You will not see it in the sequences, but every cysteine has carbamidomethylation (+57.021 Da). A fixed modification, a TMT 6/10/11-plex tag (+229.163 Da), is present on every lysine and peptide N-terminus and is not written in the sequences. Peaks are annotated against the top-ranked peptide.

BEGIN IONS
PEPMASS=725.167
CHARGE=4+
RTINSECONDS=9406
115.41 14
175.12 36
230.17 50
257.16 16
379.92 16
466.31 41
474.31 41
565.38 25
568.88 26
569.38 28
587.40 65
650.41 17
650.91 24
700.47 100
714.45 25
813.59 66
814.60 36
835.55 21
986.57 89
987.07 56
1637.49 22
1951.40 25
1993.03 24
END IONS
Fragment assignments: y(1) at 175.12, y(4) at 474.31, y(5) at 587.40, y(6) at 700.47, y(7) at 813.59, b(2) at 466.31, b(3) at 565.38, b(6)^2+ at 568.88, b(7)^2+ at 650.41, b(8)^2+ at 714.45, b(13)^2+ at 986.57, y(2)-NH3 at 257.16, y(7) iso1 at 814.60
ID: VHVVDKYQGEENDIILLSLVR (99%)
Modifications: only the fixed ones
Calculated monoisotopic mass: 2896.6428 Da
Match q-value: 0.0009
From protein: NFX1-type zinc finger-containing protein 1 (Znfx1, Q8R151)
Protein positions: 1174-1194
Protein's organism: Mus musculus
Precursor neutral mass: 2896.639 Da
Residues whose order the peaks leave open: V1-H2, V4-K6, G9-D13, S18-V20

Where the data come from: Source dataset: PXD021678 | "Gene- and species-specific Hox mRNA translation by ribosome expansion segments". Organism(s): Mus musculus. The sample was digested using trypsin. Acquisition: HCD on LTQ Orbitrap Elite. Fragments were measured at unit resolution, so match them within 0.5 m/z.